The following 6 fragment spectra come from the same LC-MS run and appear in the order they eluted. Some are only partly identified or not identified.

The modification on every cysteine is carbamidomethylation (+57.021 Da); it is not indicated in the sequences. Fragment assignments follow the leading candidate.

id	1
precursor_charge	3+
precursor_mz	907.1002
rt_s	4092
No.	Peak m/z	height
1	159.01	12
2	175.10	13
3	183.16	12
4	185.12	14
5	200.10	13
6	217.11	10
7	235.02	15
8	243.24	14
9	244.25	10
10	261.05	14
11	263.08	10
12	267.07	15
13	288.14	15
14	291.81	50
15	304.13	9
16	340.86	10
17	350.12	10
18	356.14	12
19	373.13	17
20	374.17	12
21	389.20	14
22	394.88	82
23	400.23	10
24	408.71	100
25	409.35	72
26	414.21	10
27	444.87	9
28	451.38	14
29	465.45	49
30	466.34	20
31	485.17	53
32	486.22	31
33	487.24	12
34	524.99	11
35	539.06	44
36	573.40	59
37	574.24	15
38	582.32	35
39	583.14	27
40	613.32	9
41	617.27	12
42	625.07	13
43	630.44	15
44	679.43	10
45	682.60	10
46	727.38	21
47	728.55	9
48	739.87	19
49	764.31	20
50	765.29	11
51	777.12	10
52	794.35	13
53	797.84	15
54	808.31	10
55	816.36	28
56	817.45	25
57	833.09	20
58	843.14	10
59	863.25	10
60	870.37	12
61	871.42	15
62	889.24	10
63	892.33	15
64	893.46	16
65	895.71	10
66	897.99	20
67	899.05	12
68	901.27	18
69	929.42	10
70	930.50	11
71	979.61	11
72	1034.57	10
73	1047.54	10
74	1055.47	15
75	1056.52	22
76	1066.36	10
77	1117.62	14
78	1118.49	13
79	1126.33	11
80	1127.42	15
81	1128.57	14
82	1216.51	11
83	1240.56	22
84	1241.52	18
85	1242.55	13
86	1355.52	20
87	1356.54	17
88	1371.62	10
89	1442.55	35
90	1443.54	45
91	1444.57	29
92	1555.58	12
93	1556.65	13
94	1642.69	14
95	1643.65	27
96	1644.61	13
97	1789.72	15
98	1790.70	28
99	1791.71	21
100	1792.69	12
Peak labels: 408.71 b7^2, 485.17 b4, 291.81 b5^2, 465.45 b8^2, 1443.54 y12, 539.06 b9^2, 582.32 b5 or b10^2, 1444.57 y12 13C, 816.36 b7, 1790.70 y15, 1643.65 y14, 1056.52 y8, 1791.71 y15 13C, 764.31 y6-H2O, 739.87 b13^2, 1241.52 y10, 901.27 p-H2O^3, 373.13 y3-H2O, 893.46 y7, 267.07 b2-H2O, 1127.42 y9, 243.24 b4^2, 1644.61 y14 13C, 1556.65 y13, 175.10 y1, 1242.55 y10 13C, 617.27 y5-H2O, 414.21 b3, 682.60 b12^2, 895.71 y15^2, 929.42 b8
Leading candidate: RQEAPPHIFSISDNAYQ[Ammonia-loss]FMLTDR
Conf.: unlikely, 35%
Other contenders: n/a

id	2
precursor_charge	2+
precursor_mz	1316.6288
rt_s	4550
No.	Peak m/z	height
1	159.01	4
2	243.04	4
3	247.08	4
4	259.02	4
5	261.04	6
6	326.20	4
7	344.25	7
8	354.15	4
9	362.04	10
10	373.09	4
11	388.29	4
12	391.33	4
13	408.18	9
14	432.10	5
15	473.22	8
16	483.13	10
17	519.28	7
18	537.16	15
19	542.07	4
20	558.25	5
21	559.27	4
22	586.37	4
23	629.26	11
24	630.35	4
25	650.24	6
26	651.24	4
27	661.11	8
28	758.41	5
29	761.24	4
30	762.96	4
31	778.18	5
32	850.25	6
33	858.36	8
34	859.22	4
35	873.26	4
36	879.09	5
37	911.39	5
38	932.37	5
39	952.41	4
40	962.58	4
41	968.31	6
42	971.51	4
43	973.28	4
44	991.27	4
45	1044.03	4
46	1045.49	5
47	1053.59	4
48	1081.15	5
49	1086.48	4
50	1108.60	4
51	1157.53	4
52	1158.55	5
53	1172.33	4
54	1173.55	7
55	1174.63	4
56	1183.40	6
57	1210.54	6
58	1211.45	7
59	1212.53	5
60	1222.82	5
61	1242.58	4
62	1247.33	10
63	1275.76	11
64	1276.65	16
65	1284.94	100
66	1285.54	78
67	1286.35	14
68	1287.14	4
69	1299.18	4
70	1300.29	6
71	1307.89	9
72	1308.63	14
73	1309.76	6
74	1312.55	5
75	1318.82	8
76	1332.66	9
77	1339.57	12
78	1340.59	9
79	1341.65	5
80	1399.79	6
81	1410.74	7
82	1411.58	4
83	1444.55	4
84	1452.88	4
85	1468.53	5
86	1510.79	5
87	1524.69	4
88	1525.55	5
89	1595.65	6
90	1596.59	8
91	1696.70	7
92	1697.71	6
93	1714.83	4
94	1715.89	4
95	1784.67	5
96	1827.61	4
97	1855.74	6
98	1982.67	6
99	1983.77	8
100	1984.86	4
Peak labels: 1276.65 y13-NH3, 537.16 y4, 1339.57 b11, 483.13 b4, 1307.89 p-H2O^2, 408.18 y3, 1340.59 b11 13C, 1410.74 b12, 1696.70 b16, 1697.71 b16 13C, 1210.54 b10, 261.04 y2, 968.31 b8, 1595.65 b15, 650.24 y5, 778.18 y6, 1411.58 b12 13C, 326.20 a3, 1524.69 b14, 354.15 b3, 1108.60 y10, 1053.59 a9, 243.04 b2, 761.24 y6-NH3
Leading candidate: ELE[Dehydrated]EISERLEEAGGATSAQIEM[Oxidation]NK
Conf.: unlikely, 25%
Other contenders: ELEE[Dehydrated]ISERLEEAGGATSAQIEM[Oxidation]NK (unlikely, 15%); ELEEIS[Dehydrated]ERLEEAGGATSAQIEM[Oxidation]NK (unlikely, 15%); ELEEISE[Dehydrated]RLEEAGGATSAQIEM[Oxidation]NK (unlikely, 15%)
The peaks do not settle the modification site.

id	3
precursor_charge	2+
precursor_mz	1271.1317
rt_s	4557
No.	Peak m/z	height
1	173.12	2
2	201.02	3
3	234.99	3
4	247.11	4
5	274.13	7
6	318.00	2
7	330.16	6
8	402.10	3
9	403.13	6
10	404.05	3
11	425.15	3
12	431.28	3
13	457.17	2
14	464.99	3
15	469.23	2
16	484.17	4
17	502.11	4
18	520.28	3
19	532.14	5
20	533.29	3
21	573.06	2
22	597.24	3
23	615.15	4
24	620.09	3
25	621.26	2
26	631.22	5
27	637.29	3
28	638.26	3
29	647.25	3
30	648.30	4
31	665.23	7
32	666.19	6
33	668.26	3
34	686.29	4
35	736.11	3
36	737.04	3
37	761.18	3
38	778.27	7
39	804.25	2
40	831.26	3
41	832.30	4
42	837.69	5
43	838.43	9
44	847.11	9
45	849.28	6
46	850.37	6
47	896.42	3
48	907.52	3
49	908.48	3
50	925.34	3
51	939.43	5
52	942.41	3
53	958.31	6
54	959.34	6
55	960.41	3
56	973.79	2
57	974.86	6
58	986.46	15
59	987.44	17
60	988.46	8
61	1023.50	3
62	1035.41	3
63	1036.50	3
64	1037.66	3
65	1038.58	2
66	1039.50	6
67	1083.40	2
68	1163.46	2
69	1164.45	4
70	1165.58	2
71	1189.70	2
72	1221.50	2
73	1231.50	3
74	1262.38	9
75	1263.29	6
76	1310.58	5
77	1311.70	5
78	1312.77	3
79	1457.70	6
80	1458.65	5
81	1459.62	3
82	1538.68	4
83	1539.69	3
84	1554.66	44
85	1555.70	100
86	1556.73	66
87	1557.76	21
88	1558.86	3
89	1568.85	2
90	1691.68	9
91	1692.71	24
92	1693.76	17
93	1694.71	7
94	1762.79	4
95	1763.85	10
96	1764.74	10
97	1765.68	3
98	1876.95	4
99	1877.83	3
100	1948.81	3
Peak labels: 1555.70 y12, 1556.73 y12 13C, 1692.71 y13, 1693.76 y13 13C, 986.46 b9, 1763.85 y14, 1764.74 y14 13C, 1262.38 p-H2O^2, 847.11 y13^2, 665.23 b6, 778.27 b7, 274.13 y2, 849.28 b8, 403.13 y3, 958.31 a9, 532.14 y4, 631.22 y5, 247.11 b2-H2O, 1164.45 y9, 1876.95 y15, 1538.68 y12-NH3, 464.99 b4, 907.52 y7, 1539.69 y12-NH3 13C, 1877.83 y15 13C, 831.26 b8-H2O, 1036.50 y8, 637.29 a6, 318.00 b3-H2O, 1083.40 b10, 1165.58 y9 13C
Leading candidate: YTAEEALAHPFFQQ[Deamidated]YLVEEVR
Conf.: possible, 50%
Other contenders: YTAEEALAHPFFQ[Deamidated]QYLVEEVR (unlikely, 35%)
Taxon: Homo sapiens

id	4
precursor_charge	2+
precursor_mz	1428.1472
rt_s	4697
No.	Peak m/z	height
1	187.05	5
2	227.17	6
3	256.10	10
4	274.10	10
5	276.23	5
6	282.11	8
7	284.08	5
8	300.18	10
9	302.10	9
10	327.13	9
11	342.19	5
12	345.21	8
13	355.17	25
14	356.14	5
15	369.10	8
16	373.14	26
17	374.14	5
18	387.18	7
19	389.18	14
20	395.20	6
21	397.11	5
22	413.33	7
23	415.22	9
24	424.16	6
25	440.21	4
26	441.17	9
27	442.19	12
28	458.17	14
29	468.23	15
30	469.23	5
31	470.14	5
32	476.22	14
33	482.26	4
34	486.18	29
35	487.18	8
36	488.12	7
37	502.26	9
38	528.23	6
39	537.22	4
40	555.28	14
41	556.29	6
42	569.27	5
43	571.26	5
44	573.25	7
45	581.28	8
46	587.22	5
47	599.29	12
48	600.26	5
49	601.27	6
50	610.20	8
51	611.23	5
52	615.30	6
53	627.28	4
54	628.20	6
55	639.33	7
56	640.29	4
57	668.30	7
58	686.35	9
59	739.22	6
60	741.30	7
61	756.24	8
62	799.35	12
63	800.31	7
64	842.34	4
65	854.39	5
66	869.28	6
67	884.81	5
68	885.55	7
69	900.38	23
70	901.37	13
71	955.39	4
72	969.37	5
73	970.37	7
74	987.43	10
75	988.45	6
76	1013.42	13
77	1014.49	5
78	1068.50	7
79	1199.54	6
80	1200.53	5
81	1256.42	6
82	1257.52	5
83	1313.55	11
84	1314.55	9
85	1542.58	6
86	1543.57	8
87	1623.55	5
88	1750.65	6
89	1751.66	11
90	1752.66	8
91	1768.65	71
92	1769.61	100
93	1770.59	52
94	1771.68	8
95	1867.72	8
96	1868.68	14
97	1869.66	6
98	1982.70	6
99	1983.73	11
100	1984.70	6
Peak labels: 1769.61 y16, 1770.59 y16 13C, 486.18 b5, 373.14 b4, 355.17 b4-H2O, 900.38 y7, 468.23 b5-H2O, 476.22 y4, 458.17 a5 or y4-H2O, 389.18 y3, 1868.68 y17, 901.37 y7 13C, 1013.42 y8, 599.29 b6, 799.35 y6, 1313.55 y12, 1751.66 y16-H2O, 1983.73 y18, 256.10 b3-H2O, 274.10 b3, 987.43 b9, 1314.55 y12 13C, 686.35 b7, 1543.57 y14, 581.28 b6-H2O, 345.21 a4, 487.18 b5 13C, 885.55 y16^2, 970.37 b9-NH3, 800.31 y6 13C, 639.33 y5, 1068.50 b10-H2O, 668.30 b7-H2O, 988.45 b9 13C, 1542.58 b14, 1256.42 y11, 1984.70 y18 13C, 1869.66 y17 13C, 1199.54 y10, 1257.52 y11 13C, 1200.53 y10 13C, 1014.49 y8 13C, 374.14 b4 13C, 969.37 b9-H2O, 276.23 y2, 187.05 b2, 469.23 b5-H2O 13C, 600.26 b6 13C, 854.39 b8-H2O, 571.26 a6
Leading candidate: ADSVILSWDVPEDN[Deamidated]GGGEITCYSIEK
Conf.: probable, 90%
Other contenders: n/a
Elemental formula: C123H187N29O47S | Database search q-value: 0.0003 | Taxon: Homo sapiens | Order taken from the database: A1-D2, P11-E12, D13-N14, G17-E18, E25-K26

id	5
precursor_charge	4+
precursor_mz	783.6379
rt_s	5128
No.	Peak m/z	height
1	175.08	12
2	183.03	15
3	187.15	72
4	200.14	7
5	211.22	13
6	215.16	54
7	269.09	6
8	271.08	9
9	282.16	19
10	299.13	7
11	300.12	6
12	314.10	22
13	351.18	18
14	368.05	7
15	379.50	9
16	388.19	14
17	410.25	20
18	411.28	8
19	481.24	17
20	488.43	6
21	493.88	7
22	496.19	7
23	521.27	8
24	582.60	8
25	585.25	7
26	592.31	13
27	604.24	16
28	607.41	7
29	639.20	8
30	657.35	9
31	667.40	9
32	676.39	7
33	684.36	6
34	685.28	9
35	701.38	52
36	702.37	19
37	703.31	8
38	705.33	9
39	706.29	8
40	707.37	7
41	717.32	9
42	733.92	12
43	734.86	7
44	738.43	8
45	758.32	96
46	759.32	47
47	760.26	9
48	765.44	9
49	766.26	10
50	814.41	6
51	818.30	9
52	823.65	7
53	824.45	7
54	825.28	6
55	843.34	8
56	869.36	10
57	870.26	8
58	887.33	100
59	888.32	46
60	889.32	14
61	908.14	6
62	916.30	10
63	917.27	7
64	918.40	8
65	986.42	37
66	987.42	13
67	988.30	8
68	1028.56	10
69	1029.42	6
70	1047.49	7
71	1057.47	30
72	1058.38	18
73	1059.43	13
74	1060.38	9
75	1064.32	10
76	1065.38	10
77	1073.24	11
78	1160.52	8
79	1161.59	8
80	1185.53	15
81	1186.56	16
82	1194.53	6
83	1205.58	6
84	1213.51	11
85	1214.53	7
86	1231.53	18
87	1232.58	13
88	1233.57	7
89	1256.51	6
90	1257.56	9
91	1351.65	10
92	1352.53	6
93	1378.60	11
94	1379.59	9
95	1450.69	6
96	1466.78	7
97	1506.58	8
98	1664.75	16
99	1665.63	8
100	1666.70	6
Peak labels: 887.33 y8, 758.32 y7, 187.15 a2, 215.16 b2, 701.38 y6, 759.32 y7 13C, 888.32 y8 13C, 986.42 y9, 1057.47 y10, 314.10 b3, 702.37 y6 13C, 1058.38 y10 13C, 351.18 y6^2, 1231.53 b11, 1664.75 b15, 604.24 y5, 1185.53 y11, 388.19 y3, 987.42 y9 13C, 1232.58 b11 13C, 733.92 y14^2, 175.08 y1, 1213.51 b11-H2O, 1378.60 b12, 1073.24 b20^2, 869.36 y8-H2O, 1028.56 b19-H2O^2, 1351.65 y13-H2O, 1379.59 b12 13C, 685.28 y13^2, 1160.52 b10, 1506.58 b13, 1665.63 b15 13C, 738.43 b6, 1466.78 y14, 493.88 y9^2, 684.36 y6-NH3, 1352.53 y13-H2O 13C, 1256.51 y12
Leading candidate: DVVFNYLHATAFQGTPLAQAVEGPSENVR at M+1
Conf.: possible, 45%
Other contenders: DVVFNYLHATAFQ[Deamidated]GTPLAQAVEGPSENVR (unlikely, 30%)

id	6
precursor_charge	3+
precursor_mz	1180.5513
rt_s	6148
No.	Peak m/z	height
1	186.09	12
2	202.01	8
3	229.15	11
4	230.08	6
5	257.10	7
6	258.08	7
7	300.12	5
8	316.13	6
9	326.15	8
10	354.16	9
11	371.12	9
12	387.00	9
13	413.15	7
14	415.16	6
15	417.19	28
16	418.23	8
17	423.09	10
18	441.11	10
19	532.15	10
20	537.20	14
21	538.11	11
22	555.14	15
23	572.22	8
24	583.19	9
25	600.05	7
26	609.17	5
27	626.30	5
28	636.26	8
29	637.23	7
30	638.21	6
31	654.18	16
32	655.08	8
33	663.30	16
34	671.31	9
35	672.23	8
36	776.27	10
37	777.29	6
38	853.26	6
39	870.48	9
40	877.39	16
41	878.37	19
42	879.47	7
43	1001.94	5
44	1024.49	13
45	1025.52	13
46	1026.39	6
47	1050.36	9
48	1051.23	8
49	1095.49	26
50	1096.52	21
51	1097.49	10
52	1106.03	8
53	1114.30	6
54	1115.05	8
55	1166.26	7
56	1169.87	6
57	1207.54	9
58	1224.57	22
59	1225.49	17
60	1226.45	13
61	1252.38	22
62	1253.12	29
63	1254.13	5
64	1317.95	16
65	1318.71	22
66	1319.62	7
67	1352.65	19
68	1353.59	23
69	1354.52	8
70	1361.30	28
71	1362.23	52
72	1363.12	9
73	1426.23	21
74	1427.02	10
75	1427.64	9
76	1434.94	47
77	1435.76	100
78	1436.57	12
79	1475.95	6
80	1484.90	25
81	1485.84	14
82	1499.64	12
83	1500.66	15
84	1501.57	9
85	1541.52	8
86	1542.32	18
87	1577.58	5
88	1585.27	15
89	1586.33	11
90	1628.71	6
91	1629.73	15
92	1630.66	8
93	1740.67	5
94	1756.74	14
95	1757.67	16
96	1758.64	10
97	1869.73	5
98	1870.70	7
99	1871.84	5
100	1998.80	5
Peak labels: 1434.94 y23^2, 417.19 y3, 1095.49 y9, 1484.90 y24^2, 1224.57 y10, 1252.38 y20^2, 1426.23 y23-H2O^2, 1096.52 y9 13C, 1352.65 y11, 1225.49 y10 13C, 1757.67 y14, 877.39 y7, 663.30 y5, 1317.95 y21^2, 654.18 b8-NH3, 1585.27 y26^2, 555.14 b7-NH3, 1024.49 y8, 186.09 b3, 1499.64 y12, 229.15 a4, 1758.64 y14 13C, 441.11 b6-NH3, 532.15 y4, 776.27 y6, 1207.54 y10-NH3, 371.12 b5, 1050.36 y17^2, 354.16 b5-NH3, 671.31 b8, 655.08 b8-NH3 13C, 572.22 b7, 418.23 y3 13C, 257.10 b4, 1628.71 y13, 777.29 y6 13C, 1998.80 y16, 1740.67 y14-NH3
Leading candidate: AGGANSNVFSMFEQTQIQ[Deamidated]EFKEAFTIMDQNR
Conf.: possible, 50%
Other contenders: AGGANSNVFSMFEQTQIQEFKEAFTIMDQNR at M+1 (unlikely, 15%); AGGANSNVFSMFEQTQ[Deamidated]IQEFKEAFTIMDQNR (unlikely, 5%)

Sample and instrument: This one is from Homo sapiens. Recorded for this sample: material: skeletal muscle biopsy; clinical group: healthy (no neuromuscular disorder); extract: whole tissue protein lysate, tryptic digest. Protein cleavage by trypsin. Mass spectrometer: Orbitrap Fusion Lumos. Fragmentation method: HCD. The fragment scans are low resolution (about ±0.5 m/z).